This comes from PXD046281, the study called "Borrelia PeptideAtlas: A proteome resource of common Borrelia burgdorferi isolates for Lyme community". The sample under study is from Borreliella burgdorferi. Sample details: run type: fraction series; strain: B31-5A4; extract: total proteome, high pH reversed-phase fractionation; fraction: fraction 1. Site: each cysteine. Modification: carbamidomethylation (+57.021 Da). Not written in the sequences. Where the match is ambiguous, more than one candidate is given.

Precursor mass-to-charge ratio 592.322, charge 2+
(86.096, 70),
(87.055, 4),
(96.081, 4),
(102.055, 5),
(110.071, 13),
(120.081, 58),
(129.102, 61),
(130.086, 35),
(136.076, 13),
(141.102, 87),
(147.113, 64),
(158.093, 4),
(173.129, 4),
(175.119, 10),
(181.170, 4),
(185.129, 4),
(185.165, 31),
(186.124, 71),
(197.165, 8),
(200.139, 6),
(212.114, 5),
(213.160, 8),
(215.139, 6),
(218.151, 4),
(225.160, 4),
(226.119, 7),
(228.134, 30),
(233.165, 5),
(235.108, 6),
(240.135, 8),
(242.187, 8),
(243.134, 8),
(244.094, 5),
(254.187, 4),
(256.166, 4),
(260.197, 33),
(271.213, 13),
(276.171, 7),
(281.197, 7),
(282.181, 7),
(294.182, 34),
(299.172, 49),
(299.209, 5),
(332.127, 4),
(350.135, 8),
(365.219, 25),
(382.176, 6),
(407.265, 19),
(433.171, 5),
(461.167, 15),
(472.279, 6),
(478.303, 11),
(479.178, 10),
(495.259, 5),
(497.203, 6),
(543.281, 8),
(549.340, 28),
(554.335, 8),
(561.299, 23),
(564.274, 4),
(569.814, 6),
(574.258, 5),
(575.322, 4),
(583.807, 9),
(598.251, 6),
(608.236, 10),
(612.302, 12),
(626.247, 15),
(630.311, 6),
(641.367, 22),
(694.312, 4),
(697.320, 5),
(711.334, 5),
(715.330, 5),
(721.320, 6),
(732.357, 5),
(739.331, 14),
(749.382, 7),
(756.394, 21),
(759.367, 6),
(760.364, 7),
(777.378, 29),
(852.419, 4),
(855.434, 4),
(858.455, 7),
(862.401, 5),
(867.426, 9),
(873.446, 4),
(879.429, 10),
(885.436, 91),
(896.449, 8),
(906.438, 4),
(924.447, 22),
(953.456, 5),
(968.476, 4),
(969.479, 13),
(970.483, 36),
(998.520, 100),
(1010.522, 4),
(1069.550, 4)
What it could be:
1) LN[Deamidated]KDASFFIK, probability 98%
Bonds covered: 5 of 9
Fragment ions:
mz,ion
147.11,y1
260.20,y2
407.27,y3
554.34,y4
641.37,y5
543.28,b5
630.31,b6
777.38,b7
924.45,b8
129.10,y1-H2O
130.09,y1-NH3
242.19,y2-H2O
612.30,b6-H2O
759.37,b7-H2O
906.44,b8-H2O
749.38,a7
896.45,a8
583.81,precursor-NH3²⁺
382.18,int. SFF
495.26,int. SFFI
86.10,imm L/I
120.08,imm F